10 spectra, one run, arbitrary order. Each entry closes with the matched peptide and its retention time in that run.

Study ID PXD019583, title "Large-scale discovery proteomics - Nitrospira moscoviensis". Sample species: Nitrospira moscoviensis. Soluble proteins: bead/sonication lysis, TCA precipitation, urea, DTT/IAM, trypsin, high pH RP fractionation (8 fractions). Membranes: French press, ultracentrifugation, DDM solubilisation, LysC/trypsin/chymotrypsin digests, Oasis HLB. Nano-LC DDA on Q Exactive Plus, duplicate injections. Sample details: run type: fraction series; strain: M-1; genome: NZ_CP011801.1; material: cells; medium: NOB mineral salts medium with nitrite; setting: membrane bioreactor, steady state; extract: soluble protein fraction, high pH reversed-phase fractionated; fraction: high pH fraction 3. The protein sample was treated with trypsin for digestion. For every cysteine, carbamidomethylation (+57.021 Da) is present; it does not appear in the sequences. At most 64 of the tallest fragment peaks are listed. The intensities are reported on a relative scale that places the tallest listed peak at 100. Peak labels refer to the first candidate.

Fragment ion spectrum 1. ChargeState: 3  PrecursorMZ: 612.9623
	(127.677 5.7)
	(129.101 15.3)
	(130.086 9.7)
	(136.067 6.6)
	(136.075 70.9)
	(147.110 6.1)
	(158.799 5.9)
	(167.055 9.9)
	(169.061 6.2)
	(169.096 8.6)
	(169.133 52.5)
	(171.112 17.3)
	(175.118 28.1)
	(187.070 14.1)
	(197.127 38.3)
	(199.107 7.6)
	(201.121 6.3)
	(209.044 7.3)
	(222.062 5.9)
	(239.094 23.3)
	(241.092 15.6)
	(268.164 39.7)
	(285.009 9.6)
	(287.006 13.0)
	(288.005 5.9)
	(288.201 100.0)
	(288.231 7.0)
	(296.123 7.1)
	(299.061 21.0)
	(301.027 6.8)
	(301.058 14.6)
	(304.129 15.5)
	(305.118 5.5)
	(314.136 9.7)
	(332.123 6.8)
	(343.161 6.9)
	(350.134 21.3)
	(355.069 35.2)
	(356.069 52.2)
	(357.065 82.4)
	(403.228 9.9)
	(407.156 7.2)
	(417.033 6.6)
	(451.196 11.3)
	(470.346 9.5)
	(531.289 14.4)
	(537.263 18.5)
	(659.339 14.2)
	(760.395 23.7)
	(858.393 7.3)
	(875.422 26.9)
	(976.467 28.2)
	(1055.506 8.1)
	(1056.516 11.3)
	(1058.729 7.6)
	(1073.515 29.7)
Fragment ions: {"175.118": "y1 +R", "288.201": "y2 +I", "403.228": "y3 +D", "531.289": "y4 +Q", "659.339": "y5 +Q", "760.395": "y6 +T", "875.422": "y7 +D", "976.467": "y8 +T", "1073.515": "y9 +P", "537.263": "y9^2", "187.070": "b2 +EG", "350.134": "b3 +Y", "858.393": "y7-NH3", "1055.506": "y9-H2O", "169.061": "b2-H2O", "332.123": "b3-H2O", "169.096": "AP internal", "169.133": "PV-CO internal", "171.112": "VA internal", "197.127": "PV internal", "199.107": "PT internal", "268.164": "PVA internal", "296.123": "PTD-H2O internal", "314.136": "PTD internal", "136.075": "imm. Y"}
Putative peptide: EGYFPVAPTDTQQDIR - secure
tR = 62.7 min

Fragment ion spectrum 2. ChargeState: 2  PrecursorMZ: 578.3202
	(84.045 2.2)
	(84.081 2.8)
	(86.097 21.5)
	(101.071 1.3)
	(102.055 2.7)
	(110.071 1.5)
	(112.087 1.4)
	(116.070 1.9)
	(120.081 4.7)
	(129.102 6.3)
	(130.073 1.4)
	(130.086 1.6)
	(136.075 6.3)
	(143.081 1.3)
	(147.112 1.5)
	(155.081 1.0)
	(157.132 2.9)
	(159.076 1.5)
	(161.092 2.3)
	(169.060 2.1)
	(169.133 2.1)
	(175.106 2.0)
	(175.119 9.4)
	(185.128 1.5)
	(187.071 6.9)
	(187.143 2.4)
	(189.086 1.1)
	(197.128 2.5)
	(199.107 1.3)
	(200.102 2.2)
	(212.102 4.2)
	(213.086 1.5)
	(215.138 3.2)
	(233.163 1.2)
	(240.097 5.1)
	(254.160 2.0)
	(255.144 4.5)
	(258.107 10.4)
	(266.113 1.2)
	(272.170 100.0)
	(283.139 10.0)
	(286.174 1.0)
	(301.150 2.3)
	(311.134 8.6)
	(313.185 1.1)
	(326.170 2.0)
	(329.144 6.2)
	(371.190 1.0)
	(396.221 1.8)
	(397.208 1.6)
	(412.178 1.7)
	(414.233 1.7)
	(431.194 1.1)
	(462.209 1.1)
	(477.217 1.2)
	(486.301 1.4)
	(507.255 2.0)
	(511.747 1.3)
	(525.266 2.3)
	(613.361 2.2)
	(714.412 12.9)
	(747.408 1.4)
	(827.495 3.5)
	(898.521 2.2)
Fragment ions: {"175.119": "y1 +R", "272.170": "y2 +P", "613.361": "y5 +ILD", "714.412": "y6 +T", "827.495": "y7 +I", "187.071": "b2 +EG", "258.107": "b3 +A", "329.144": "b4 +A", "254.160": "y2-H2O", "255.144": "y2-NH3", "169.060": "b2-H2O", "240.097": "b3-H2O", "311.134": "b4-H2O", "525.266": "b6-H2O", "102.055": "a1", "159.076": "a2", "301.150": "a4", "143.081": "AA internal", "157.132": "AI-CO internal", "185.128": "AI internal", "187.143": "IT-CO internal", "197.128": "IT-H2O internal", "200.102": "GAA internal", "213.086": "DP internal", "215.138": "IT internal", "286.174": "AIT internal", "313.185": "GAAI internal", "326.170": "LDP internal", "84.045": "imm. E-H2O", "86.097": "imm. L/I", "112.087": "imm. R-NH3"}
Putative peptide: EGAAITILDPR - secure
tR = 53.9 min

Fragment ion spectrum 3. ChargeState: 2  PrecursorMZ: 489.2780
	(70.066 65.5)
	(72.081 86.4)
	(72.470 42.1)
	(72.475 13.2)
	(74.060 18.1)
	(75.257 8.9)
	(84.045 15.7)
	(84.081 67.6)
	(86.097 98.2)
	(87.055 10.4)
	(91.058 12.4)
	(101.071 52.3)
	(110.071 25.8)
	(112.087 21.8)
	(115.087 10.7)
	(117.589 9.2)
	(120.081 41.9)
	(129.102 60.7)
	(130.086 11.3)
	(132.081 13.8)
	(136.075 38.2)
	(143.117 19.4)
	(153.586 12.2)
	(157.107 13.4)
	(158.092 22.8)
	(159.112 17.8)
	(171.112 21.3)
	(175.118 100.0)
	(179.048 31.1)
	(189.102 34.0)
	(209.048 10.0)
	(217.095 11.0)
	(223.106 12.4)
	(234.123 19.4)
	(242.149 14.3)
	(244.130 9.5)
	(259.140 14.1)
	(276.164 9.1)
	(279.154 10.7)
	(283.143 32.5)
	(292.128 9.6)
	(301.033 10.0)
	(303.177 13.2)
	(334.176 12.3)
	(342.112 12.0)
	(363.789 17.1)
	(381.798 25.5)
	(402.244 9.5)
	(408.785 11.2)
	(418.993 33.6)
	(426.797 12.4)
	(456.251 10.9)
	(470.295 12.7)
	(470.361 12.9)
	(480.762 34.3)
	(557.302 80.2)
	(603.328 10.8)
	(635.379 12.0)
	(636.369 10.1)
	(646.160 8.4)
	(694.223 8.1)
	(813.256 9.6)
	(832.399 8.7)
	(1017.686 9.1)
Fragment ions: {"175.118": "y1 +R", "276.164": "y2 +T", "635.379": "y5 +IFV", "456.251": "b4", "603.328": "b5 +F", "157.107": "y1-H2O", "158.092": "y1-NH3", "259.140": "y2-NH3", "480.762": "parent-NH3^2", "72.081": "imm. V", "74.060": "imm. T", "84.045": "imm. E-H2O", "86.097": "imm. L/I", "112.087": "imm. R-NH3", "120.081": "imm. F"}
Putative peptide: RGEIFVTR - secure
tR = 20.5 min

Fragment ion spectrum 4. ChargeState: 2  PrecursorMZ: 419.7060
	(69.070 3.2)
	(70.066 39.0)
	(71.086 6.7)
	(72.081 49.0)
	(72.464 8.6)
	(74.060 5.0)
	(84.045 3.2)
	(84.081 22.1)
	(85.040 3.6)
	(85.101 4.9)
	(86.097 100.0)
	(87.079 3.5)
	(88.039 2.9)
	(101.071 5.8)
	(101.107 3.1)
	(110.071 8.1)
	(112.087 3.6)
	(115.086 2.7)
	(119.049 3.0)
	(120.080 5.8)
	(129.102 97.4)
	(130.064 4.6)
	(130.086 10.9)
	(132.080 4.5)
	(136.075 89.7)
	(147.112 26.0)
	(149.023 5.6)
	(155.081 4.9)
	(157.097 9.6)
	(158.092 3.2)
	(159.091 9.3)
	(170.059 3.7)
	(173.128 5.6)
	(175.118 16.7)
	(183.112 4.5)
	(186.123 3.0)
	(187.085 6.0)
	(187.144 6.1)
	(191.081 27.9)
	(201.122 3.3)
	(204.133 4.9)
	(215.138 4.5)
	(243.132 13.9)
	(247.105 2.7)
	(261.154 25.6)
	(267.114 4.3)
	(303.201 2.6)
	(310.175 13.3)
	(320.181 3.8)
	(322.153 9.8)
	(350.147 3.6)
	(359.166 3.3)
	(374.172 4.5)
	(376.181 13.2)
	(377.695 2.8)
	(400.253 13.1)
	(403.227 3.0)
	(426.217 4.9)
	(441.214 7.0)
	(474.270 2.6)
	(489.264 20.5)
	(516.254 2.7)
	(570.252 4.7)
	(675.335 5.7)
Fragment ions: {"147.112": "y1 +K", "204.133": "y2 +G", "261.154": "y3 +G", "376.181": "y4 +D", "489.264": "y5 +L", "675.335": "y6 +W", "350.147": "b2 +YW", "129.102": "y1-H2O", "130.086": "y1-NH3", "186.123": "y2-H2O", "322.153": "a2", "84.081": "imm. K-NH3", "86.097": "imm. L/I", "88.039": "imm. D", "101.107": "imm. K", "136.075": "imm. Y", "159.091": "imm. W"}
Putative peptide: YWLDGGK - secure
tR = 38.9 min

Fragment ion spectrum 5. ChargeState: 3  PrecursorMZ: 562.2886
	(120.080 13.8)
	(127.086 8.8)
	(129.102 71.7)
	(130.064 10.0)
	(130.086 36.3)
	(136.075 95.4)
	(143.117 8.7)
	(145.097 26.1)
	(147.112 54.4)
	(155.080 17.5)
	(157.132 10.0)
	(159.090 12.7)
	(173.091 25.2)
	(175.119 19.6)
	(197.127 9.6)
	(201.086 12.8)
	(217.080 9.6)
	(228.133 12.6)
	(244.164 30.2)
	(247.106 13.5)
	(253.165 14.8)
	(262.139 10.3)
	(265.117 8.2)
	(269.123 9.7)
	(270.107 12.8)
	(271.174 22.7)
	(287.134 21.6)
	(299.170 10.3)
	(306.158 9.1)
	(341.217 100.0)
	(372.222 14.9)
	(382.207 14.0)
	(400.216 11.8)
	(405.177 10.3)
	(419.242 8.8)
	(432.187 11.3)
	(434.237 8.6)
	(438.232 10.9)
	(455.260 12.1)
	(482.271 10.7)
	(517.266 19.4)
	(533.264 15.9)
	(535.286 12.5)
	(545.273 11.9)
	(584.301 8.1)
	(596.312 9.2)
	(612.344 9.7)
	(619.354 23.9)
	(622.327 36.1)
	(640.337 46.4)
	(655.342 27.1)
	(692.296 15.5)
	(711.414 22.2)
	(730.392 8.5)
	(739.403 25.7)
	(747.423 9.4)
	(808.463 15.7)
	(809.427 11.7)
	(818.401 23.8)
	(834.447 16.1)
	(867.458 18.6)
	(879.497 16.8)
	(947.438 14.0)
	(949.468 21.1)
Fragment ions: {"147.112": "y1 +K", "244.164": "y2 +P", "341.217": "y3 +P", "455.260": "y4 +N", "228.133": "y4^2", "584.301": "y5 +E", "655.342": "y6 +A", "818.401": "y7 +Y", "482.271": "b4", "640.337": "b6 +GT", "739.403": "b7 +V", "867.458": "b8 +Q", "434.237": "b8^2", "129.102": "y1-H2O", "130.086": "y1-NH3", "438.232": "y4-NH3", "253.165": "b2-NH3", "127.086": "b2-NH3^2", "175.119": "b3-H2O^2", "622.327": "b6-H2O", "612.344": "a6", "711.414": "a7", "173.091": "AE-CO internal", "201.086": "AE internal", "270.107": "PDG internal", "136.075": "imm. Y"}
Putative peptide: IRPDGTVQYAENPPK - secure
tR = 34.0 min

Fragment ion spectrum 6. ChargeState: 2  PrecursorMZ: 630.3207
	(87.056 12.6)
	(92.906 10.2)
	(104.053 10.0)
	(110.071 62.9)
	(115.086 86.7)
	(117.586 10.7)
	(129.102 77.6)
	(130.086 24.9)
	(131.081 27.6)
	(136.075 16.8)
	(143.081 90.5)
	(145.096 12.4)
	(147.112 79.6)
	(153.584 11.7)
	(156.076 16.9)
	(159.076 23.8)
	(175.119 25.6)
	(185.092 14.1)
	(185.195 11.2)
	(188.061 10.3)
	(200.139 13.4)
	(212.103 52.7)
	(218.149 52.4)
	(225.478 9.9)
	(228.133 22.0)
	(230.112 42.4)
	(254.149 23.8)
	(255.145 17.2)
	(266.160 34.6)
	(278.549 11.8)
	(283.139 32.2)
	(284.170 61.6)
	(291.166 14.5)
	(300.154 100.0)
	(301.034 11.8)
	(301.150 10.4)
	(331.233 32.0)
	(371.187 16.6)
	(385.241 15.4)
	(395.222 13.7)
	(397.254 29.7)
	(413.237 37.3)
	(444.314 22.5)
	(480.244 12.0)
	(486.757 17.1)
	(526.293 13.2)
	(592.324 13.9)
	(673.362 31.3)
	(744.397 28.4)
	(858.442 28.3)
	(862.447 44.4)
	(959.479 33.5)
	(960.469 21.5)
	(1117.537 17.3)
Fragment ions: {"147.112": "y1 +K", "284.170": "y2 +H", "397.254": "y3 +I", "526.293": "y4 +E", "673.362": "y5 +F", "744.397": "y6 +A", "858.442": "y7 +N", "959.479": "y8 +T", "480.244": "y8^2", "143.081": "b2 +AA", "230.112": "b3 +S", "301.150": "b4 +A", "129.102": "y1-H2O", "130.086": "y1-NH3", "266.160": "y2-H2O", "212.103": "b3-H2O", "283.139": "b4-H2O", "115.086": "a2", "131.081": "AS-CO internal", "159.076": "AS internal", "87.056": "imm. N", "110.071": "imm. H"}
Putative peptide: AASATNAFEIHK - secure
tR = 26.0 min

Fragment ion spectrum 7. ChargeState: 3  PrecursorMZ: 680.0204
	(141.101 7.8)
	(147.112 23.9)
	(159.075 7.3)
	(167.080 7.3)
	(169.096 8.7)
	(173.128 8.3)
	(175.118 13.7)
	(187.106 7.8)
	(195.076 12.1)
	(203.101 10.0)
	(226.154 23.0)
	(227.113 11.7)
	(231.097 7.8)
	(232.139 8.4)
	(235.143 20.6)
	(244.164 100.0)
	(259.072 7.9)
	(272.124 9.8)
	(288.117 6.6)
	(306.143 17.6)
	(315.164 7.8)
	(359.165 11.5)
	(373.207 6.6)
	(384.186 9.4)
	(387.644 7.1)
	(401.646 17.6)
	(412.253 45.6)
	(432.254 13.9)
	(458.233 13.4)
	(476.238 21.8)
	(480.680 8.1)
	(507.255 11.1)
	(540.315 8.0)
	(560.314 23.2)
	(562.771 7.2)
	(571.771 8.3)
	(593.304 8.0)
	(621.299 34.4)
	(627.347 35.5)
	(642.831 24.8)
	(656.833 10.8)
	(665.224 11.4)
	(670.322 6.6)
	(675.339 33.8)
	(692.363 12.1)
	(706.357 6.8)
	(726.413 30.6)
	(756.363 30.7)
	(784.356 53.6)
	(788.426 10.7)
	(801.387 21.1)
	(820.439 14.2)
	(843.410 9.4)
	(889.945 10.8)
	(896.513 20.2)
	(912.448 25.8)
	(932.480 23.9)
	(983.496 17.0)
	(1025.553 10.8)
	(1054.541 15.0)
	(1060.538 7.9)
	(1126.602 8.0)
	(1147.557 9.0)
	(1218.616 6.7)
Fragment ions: {"147.112": "y1 +K", "244.164": "y2 +P", "412.253": "y4 +PA", "540.315": "y6 +GA", "627.347": "y7 +S", "726.413": "y8 +V", "896.513": "y10 +GI", "1025.553": "y11 +E", "1126.602": "y12 +T", "359.165": "b3 +SRD", "458.233": "b4 +V", "621.299": "b5 +Y", "784.356": "b6 +Y", "912.448": "b7 +K", "507.255": "b8^2 +T", "571.771": "b9^2 +E", "656.833": "b11^2 +GI", "706.357": "b12^2 +V", "226.154": "y2-H2O", "227.113": "b2-NH3", "562.771": "b9-H2O^2", "593.304": "a5", "756.363": "a6", "141.101": "AP-CO internal", "169.096": "AP internal", "187.106": "VS internal", "203.101": "TE-CO internal", "231.097": "TE internal", "288.117": "TEG internal", "315.164": "VSGA internal"}
Putative peptide: SRDVYYKTEGIVSGAPAPK - secure
Apparently also in the isolation window: QM(ox)DEYHASQGSLDQSLGR/3 at m/z 679.97, with y1 175.118, y2 232.139, y4 432.254, y5 560.314, y6 675.339, y7 788.426, y9 932.480, y10 1060.538, y11 1147.557
tR = 38.8 min

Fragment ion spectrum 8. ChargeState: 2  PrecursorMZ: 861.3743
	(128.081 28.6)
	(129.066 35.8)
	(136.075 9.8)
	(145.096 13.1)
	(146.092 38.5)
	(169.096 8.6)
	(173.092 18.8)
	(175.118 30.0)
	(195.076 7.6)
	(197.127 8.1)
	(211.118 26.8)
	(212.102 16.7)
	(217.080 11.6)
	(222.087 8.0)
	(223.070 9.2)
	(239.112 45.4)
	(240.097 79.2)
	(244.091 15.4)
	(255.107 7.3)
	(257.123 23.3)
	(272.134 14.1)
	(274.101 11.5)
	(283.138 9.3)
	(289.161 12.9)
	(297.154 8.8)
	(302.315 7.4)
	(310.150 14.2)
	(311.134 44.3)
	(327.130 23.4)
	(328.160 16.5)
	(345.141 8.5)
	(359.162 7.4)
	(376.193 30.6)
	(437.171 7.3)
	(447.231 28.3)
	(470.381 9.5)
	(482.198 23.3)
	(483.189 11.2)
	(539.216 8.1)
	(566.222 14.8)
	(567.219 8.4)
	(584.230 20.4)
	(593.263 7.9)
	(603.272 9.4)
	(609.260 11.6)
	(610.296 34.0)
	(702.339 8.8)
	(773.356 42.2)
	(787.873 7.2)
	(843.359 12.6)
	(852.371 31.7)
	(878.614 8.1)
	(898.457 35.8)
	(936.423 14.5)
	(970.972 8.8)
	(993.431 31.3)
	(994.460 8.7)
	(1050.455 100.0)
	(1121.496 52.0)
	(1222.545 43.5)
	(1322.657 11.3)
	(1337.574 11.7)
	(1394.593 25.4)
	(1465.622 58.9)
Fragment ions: {"175.118": "y1 +R", "289.161": "y2 +N", "376.193": "y3 +S", "447.231": "y4 +A", "610.296": "y5 +Y", "773.356": "y6 +Y", "936.423": "y7 +Y", "993.431": "y8 +G", "1050.455": "y9 +G", "1121.496": "y10 +A", "1222.545": "y11 +T", "1337.574": "y12 +D", "1394.593": "y13 +G", "1465.622": "y14 +A", "257.123": "b2 +QQ", "328.160": "b3 +A", "272.134": "y2-NH3", "359.162": "y3-NH3", "593.263": "y5-NH3", "239.112": "b2-H2O", "240.097": "b2-NH3", "310.150": "b3-H2O", "311.134": "b3-NH3", "482.198": "b5-H2O", "584.230": "b6-NH3", "852.371": "parent-H2O^2", "129.066": "AG internal", "145.096": "TA-CO internal", "173.092": "TA internal", "217.080": "DT internal", "244.091": "AGD internal", "274.101": "GDT internal", "327.130": "YY internal", "345.141": "AGDT internal", "136.075": "imm. Y"}
Putative peptide: QQAGDTAGGYYYASNR - secure
tR = 34.8 min

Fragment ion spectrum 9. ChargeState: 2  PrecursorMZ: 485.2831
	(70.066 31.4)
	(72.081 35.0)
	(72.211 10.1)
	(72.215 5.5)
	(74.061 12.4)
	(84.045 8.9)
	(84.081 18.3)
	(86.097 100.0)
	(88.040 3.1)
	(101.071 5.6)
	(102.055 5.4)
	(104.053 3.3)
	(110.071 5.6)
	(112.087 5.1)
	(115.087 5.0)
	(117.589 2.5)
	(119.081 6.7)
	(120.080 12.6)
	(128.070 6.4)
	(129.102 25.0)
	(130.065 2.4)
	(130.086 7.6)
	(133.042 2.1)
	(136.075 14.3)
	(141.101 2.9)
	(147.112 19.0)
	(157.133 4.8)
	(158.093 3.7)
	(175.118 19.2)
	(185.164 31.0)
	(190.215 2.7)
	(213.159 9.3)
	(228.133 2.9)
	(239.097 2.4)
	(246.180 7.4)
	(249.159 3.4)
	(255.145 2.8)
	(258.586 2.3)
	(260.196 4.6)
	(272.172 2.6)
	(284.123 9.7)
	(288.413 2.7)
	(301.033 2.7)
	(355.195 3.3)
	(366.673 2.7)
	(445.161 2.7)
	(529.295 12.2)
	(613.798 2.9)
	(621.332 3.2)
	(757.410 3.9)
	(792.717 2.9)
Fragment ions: {"147.112": "y1 +K", "246.180": "y2 +V", "529.295": "y5 +PAD", "757.410": "y7 +LD", "213.159": "b2 +LV", "129.102": "y1-H2O", "130.086": "y1-NH3", "185.164": "a2", "284.123": "DPA internal", "70.066": "imm. P", "72.081": "imm. V", "84.081": "imm. K-NH3", "86.097": "imm. L/I", "88.040": "imm. D"}
Putative peptide: LVLDPADVK - probable
tR = 44.5 min

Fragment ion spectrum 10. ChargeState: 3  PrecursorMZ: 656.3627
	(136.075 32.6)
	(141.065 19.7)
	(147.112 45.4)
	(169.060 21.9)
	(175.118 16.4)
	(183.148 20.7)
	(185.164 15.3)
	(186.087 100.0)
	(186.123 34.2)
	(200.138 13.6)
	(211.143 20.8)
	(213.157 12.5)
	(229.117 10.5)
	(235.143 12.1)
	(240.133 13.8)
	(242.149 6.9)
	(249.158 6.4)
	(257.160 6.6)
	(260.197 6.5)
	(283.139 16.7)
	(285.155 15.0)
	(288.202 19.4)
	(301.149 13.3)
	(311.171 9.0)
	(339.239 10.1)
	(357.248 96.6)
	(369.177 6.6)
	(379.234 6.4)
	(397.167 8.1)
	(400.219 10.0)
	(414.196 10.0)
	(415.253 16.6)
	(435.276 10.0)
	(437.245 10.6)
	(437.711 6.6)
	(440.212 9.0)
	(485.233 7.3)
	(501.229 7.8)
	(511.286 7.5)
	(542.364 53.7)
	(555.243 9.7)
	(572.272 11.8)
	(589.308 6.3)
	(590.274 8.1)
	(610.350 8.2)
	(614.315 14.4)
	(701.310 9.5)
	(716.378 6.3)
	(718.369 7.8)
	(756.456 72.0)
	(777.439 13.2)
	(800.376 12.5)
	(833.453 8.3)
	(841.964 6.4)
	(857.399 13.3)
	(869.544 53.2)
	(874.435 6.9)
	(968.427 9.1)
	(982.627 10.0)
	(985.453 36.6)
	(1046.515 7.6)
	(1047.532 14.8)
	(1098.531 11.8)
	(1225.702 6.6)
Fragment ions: {"147.112": "y1 +K", "260.197": "y2 +I", "357.248": "y3 +P", "542.364": "y5 +GK", "756.456": "y7 +VD", "869.544": "y8 +L", "435.276": "y8^2", "982.627": "y9 +I", "1225.702": "y11 +DQ", "777.439": "y14^2 +AKE", "841.964": "y15^2 +E", "186.087": "b2 +AN", "285.155": "b3 +V", "414.196": "b4 +E", "485.233": "b5 +A", "857.399": "b8 +KED", "985.453": "b9 +Q", "1098.531": "b10 +I", "339.239": "y3-H2O", "833.453": "y15-NH3^2", "169.060": "b2-NH3", "397.167": "b4-NH3", "968.427": "b9-NH3", "257.160": "a3", "183.148": "PI-CO internal", "185.164": "LV-CO internal", "186.123": "GK internal", "200.138": "AK internal", "211.143": "PI internal", "213.157": "LV internal", "229.117": "VE internal", "242.149": "QI internal", "301.149": "DGK internal", "400.219": "VDGK internal", "501.229": "KEDQ internal"}
Putative peptide: ANVEAKEDQILVDGKPIK - secure
tR = 39.4 min